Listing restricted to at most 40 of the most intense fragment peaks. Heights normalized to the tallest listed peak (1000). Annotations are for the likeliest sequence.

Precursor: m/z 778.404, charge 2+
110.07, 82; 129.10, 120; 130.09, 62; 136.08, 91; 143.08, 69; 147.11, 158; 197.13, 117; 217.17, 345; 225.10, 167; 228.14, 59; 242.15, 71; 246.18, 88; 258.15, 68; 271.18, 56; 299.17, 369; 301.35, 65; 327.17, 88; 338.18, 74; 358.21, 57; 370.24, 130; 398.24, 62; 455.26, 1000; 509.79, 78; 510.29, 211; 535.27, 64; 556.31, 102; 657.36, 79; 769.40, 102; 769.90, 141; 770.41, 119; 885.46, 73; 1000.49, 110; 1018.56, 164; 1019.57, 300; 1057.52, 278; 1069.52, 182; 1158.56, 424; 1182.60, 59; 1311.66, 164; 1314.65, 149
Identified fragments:
m/z 147.11: y1 +K
m/z 358.21: y3 +PN
m/z 455.26: y4 +P
m/z 657.36: y6 +TT
m/z 885.46: y8 +DI
m/z 1057.52: y10 +GN[+0.9840]
m/z 1158.56: y11 +T
m/z 1314.65: y13 +GV
m/z 143.08: b2 +AA
m/z 242.15: b3 +V
m/z 299.17: b4 +G
m/z 398.24: b5 +V
m/z 556.31: b7 +TG
m/z 129.10: y1-H2O
m/z 130.09: y1-NH3
m/z 271.18: a4
m/z 370.24: a5
m/z 769.40: parent-H2O^2
m/z 228.14: internal AVG
m/z 258.15: internal GVT
m/z 769.90: parent-H2O^2 iso1
Top hit: AAVGVTGN[+0.9840]DITTPPNK
Reliability: very strong, 98%
Modified residues: deamidation on N8 | Theoretical neutral mass: 1554.7890 Da | Intensity explained: 59% | Cleavages seen: 11 of 15 | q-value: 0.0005 | Protein: Microtubule-associated protein 4 (Map4, P27546) | Location: 647-662 | Species: Mus musculus

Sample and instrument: The material is from Mus musculus. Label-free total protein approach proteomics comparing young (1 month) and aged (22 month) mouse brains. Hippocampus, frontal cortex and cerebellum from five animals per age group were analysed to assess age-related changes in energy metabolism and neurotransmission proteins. Experimental condition: strain: C57BL/10J; extract: SDS lysate, MED FASP LysC and trypsin digest. The proteins were cleaved with trypsin. Acquisition: HCD on Q Exactive HF.